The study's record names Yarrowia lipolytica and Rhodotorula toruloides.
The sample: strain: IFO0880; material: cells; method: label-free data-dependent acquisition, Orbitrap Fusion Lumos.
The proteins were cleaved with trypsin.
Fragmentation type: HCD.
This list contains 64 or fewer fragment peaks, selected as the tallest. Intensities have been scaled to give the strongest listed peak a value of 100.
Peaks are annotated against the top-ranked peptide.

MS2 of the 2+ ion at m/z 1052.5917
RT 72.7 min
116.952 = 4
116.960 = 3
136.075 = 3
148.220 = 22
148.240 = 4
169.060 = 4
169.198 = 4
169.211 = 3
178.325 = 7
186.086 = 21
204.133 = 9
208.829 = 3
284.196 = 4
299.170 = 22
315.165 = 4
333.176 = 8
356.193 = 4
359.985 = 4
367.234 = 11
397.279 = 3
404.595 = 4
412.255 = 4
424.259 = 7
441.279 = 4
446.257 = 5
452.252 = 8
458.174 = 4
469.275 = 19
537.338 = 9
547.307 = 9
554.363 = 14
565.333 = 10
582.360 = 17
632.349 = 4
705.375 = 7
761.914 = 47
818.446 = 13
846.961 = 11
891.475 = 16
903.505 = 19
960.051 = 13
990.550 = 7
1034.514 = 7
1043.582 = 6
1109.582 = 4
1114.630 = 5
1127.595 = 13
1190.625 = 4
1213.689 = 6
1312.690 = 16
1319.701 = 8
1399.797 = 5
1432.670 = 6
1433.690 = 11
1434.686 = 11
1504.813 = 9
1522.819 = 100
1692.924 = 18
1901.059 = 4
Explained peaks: y2 +GK (204.133) | y3 +E (333.176) | y4 +I (446.257) | y5 +T (547.307) | y7 +SA (705.375) | y9 +SV (891.475) | y10 +V (990.550) | y11 +H (1127.595) | y13 +GQ (1312.690) | y15 +PI (1522.819) | y15++ (761.914) | y16++ +L (818.446) | y17 +G (1692.924) | y17++ (846.961) | y18++ +L (903.505) | y19++ +I (960.051) | b2 +GQ (186.086) | b3 +I (299.170) | b4 +L (412.255) | b5 +G (469.275) | b6 +L (582.360) | b11 (1114.630) | b12 +V (1213.689) | b14 +SV (1399.797) | b19 (1901.059) | y3-H2O (315.165) | y11-H2O (1109.582) | y15-H2O (1504.813) | b2-NH3 (169.060) | b5-NH3 (452.252) | b6-NH3 (565.333) | a5 (441.279) | a6 (554.363) | parent-H2O++ (1043.582) | internal ILG (284.196) | internal ILGL (397.279) | internal PIGQHV (632.349)
Putative IDs:
#1 GQILGLPIGQHVSVSATIEGK	50%
#2 GQILGLPIGQHVSVSATLEGK	50%
These differ only by I and L, which have the same mass.